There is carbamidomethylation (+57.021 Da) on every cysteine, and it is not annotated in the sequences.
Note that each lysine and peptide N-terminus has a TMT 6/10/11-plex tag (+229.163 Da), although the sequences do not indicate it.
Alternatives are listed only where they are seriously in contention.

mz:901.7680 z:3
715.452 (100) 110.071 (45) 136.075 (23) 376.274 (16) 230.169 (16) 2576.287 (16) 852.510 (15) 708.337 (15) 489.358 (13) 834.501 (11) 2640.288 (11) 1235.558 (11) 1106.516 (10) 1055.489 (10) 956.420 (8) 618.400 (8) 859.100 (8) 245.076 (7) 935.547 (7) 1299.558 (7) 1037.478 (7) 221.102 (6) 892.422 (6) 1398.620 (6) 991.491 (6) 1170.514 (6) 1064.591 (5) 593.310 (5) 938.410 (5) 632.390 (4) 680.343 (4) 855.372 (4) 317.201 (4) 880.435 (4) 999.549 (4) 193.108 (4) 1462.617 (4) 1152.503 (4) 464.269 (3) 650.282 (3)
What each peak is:
376.274 → y1
489.358 → y2
618.400 → y3
715.452 → y4
852.510 → y5
999.549 → y6
317.201 → b1
464.269 → b2
593.310 → b3
708.337 → b4
855.372 → b5
956.420 → b6
1055.489 → b7
1170.514 → b8
1299.558 → b9
1462.617 → b10
834.501 → y5-H2O
935.547 → y6-CH4SO
1064.591 → y7-CH4SO
892.422 → b6-CH4SO
938.410 → b6-H2O
991.491 → b7-CH4SO
1037.478 → b7-H2O
1106.516 → b8-CH4SO
1152.503 → b8-H2O
1235.558 → b9-CH4SO
1398.620 → b10-CH4SO
680.343 → a4
880.435 → prec-CH4SO+++
245.076 → ED internal
110.071 → imm(H)
136.075 → imm(Y)
230.169 → intact tag
Putative peptide: SFEDM[Oxidation]TVDEYLEM[Oxidation]HPELK
Certainty: very high
Modifications: oxidation on M5 and oxidation on M13
Precursor mass error: -1.5 ppm
Share of listed intensity explained: 88%
Bond coverage: 16 of 17
From protein: ATP synthase subunit d, mitochondrial (NEMVEDRAFT_v1g191692, A7SNG9)
Position in protein: 127-144
Taxon: Nematostella vectensis
Measured neutral mass: 2702.282 Da
Order not shown by the fragments: L11-E12

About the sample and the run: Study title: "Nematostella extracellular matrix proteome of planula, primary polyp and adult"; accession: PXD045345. The sample was obtained from Nematostella vectensis. The sample: material: decellularized mesoglea (extracellular matrix). Proteins were cut into peptides with trypsin. Analysis was carried out on Q Exactive.